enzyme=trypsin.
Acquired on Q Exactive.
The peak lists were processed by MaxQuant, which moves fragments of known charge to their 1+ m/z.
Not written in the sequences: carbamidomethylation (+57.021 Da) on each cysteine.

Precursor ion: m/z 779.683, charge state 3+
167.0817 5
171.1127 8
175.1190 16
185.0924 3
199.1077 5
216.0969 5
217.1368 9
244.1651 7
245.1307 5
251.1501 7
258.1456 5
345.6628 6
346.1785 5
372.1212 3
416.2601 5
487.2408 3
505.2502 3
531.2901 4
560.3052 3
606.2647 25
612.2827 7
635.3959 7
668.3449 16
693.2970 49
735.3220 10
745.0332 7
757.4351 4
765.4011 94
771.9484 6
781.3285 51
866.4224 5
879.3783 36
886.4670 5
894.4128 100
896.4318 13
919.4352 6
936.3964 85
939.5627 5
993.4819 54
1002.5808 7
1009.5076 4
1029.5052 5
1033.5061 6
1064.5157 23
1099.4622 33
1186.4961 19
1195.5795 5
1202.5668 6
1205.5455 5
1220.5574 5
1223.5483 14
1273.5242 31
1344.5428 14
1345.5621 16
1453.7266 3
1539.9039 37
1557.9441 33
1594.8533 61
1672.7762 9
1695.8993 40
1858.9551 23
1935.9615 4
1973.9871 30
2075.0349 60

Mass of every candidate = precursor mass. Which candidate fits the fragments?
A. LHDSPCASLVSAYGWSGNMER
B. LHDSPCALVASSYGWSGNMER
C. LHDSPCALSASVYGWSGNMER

Answer: B
In terms of matched b and y ions, the counts are 9 for A, 13 for B and 9 for C.

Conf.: secure, 99%
Annotation:
175.12,y1
606.26,y5
693.30,y6
879.38,y7
936.40,y8
1099.46,y9
1186.50,y10
1273.52,y11
251.15,b2
781.33,b7
894.41,b8
993.48,b9
1064.52,b10
866.42,a8
167.08,int SP-H2O
171.11,int VA
185.09,int SP
258.15,int VAS